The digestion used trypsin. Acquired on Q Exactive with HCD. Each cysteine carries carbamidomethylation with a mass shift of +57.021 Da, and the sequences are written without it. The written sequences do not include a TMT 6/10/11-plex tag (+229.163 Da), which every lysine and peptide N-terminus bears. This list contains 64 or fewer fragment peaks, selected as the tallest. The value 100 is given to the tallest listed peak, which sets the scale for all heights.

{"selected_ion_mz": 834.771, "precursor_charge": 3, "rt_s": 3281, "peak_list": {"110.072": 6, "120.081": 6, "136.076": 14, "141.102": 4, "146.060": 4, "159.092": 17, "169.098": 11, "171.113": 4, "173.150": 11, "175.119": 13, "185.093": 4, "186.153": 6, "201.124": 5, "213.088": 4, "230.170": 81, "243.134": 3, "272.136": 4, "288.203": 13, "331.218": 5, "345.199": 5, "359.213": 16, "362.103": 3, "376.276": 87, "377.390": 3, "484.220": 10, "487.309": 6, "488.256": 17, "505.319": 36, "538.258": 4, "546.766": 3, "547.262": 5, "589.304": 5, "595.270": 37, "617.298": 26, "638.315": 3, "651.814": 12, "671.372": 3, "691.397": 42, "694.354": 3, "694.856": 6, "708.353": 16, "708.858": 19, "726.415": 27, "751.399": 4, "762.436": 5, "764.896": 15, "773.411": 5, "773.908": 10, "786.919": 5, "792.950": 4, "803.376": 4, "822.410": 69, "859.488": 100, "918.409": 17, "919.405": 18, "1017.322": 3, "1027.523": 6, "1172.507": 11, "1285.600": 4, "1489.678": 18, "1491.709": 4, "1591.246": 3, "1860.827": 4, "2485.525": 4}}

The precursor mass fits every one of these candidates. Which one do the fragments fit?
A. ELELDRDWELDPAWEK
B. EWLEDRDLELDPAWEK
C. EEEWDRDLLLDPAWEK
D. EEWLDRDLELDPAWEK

EEEWDRDLLLDPAWEK, labeled C.

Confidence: 99%
Ions assigned: internal-PA-CO (141.102); imm W (159.092); internal-PA (169.098); internal-DP-CO (185.093); internal-DP (213.088); intact tag (230.170); internal-DR (272.136); a1 (331.218); b1 (359.213); y1 (376.276); internal-PAWE (484.220); y2-H2O (487.309); b2 (488.256); y2 (505.319); a3 (589.304); b7^2 (595.270); b3 (617.298); b8^2 (651.814); y3 (691.397); b9^2 (708.353); b9^2 13C (708.858); y4 (762.436); b10^2 (764.896); y11^2 (792.950); b4 (803.376); b11^2 (822.410); y5 (859.488); b5 (918.409); b5 13C (919.405); b7-NH3 (1172.507); b8-NH3 (1285.600)